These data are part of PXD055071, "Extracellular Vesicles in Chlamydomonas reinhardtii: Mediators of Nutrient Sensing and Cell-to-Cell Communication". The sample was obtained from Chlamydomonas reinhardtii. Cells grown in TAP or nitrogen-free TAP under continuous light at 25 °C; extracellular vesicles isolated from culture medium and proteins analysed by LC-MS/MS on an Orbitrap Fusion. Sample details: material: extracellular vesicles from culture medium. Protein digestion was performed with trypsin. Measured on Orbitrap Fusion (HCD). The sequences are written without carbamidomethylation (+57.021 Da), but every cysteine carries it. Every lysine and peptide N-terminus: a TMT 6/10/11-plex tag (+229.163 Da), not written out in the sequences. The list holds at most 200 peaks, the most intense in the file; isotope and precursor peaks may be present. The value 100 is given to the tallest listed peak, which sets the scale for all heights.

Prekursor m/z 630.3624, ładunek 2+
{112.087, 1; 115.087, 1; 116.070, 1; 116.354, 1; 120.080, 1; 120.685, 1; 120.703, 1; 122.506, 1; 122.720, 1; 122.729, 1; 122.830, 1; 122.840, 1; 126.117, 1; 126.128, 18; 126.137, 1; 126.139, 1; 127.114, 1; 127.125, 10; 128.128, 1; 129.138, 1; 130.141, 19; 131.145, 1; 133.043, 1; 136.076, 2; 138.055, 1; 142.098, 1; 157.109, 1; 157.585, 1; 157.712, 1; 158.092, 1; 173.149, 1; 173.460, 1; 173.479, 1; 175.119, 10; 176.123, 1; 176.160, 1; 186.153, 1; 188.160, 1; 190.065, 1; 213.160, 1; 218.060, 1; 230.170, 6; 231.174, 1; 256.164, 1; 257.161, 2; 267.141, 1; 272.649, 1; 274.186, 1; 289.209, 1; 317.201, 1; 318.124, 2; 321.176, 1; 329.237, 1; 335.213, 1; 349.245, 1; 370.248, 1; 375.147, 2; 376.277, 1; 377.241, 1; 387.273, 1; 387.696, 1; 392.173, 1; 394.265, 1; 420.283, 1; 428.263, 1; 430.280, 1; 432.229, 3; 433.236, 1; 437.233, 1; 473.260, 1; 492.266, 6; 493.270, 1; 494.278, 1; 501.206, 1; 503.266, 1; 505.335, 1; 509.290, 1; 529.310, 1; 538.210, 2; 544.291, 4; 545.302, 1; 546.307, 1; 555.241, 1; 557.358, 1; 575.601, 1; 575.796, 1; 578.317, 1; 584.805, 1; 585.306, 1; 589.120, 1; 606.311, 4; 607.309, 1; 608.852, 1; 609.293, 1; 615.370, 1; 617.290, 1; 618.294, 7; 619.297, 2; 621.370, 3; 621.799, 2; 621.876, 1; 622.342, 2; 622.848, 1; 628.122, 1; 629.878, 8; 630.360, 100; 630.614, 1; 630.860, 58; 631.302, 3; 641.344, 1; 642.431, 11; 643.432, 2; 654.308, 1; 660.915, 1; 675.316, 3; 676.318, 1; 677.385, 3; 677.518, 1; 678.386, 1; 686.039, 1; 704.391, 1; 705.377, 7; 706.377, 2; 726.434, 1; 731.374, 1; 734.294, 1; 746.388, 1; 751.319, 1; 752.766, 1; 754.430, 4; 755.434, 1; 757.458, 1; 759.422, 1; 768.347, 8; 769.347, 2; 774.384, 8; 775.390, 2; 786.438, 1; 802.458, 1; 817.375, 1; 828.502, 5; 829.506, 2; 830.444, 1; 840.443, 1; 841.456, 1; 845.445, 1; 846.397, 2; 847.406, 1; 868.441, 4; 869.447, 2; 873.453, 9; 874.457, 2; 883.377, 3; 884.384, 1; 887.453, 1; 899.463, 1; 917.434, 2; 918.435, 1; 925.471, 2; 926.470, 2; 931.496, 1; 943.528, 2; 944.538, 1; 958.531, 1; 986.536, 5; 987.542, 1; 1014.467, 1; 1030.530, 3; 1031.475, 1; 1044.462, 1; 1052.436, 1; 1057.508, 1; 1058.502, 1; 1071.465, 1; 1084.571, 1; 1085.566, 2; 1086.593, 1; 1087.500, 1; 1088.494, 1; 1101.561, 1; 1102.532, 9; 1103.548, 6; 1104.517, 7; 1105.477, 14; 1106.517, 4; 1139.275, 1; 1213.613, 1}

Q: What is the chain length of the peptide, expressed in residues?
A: It has 10 residues.

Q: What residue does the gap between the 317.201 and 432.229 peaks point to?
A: The two peaks differ by 115.028; this matches aspartate (D), residue mass 115.027.

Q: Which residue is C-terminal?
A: It is arginine (R).

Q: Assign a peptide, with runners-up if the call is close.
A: SDADGVVIVR
Conf.: firm, 99%
Lower-ranked matches: none in contention

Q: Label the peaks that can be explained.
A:
630.360,p^2+
630.860,p^2+ M+1
130.141,tag reporter
126.128,tag reporter
642.431,y6
127.125,tag reporter
175.119,y1
873.453,b7
774.384,b6
618.294,b4
230.170,intact tag
986.536,b8
828.502,y8
432.229,b2
675.316,b5
643.432,y6 M+1
874.457,b7 M+1
257.161,y2-17
775.390,b6 M+1
829.506,y8 M+1
619.297,b4 M+1
943.528,y9
987.542,b8 M+1
158.092,y1-17
746.388,a6
274.186,y2
112.087,imm(R-17)
129.138,tag reporter
944.538,y9 M+1
757.458,y7
126.117,tag reporter
370.248,y3-17
503.266,b3
231.174,intact tag M+1
433.236,b2 M+1
128.128,tag reporter
676.318,b5 M+1
256.164,internal GVV
289.209,a1
131.145,tag reporter
176.123,y1 M+1
387.273,y3
317.201,b1
157.109,y1-18
Apparently also in the isolation window: FDNVYGCR [z=2] - y3 392.173, b2 492.266, b3 606.311, y5 654.308, b4 705.377, y6 768.347, b5 868.441, y7 883.377